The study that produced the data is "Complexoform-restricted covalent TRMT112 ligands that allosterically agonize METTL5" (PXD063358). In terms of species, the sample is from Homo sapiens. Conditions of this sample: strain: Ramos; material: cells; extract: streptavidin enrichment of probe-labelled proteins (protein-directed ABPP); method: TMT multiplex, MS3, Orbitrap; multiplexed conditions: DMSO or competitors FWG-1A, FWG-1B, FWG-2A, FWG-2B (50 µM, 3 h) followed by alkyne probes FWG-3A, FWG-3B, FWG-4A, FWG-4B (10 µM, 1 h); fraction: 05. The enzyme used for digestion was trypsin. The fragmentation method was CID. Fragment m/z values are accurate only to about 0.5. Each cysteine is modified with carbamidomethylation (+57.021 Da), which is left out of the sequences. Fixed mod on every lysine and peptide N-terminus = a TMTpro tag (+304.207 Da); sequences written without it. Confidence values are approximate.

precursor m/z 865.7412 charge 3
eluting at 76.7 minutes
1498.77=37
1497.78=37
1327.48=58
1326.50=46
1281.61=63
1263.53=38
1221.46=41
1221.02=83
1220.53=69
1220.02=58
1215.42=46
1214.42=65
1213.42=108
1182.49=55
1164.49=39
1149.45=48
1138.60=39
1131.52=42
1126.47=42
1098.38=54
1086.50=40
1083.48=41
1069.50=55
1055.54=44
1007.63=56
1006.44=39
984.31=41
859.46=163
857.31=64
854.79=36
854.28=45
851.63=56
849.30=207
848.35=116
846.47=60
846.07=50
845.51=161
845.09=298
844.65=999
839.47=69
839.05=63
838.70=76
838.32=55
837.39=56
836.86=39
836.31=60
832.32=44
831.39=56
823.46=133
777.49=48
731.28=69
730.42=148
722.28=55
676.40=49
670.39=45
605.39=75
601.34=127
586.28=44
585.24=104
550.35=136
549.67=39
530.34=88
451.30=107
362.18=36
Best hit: GPAAEEPLSLLDDM(+15.99)NHCYSR, probability 0.99
Matched intensity: 24%; Bonds covered: 11 of 19; Protein: DNA-binding protein inhibitor ID-3 (ID3, Q02535); Residues: 31-50; Stretches of unproven order: P2-A3, P7-L10, D13-M14, C17-R20
Peaks accounted for:
- 585.24: y4
- 722.28: y5
- 836.31: y6
- 1098.38: y8
- 549.67: y8++
- 1213.42: y9
- 1326.50: y10
- 362.18: b1
- 530.34: b3
- 601.34: b4
- 730.42: b5
- 859.46: b6
- 1497.78: b12
- 1138.60: b9-H2O
- 586.28: y4 isotope
- 731.28: b5 isotope
- 1214.42: y9 isotope
- 1498.77: b12 isotope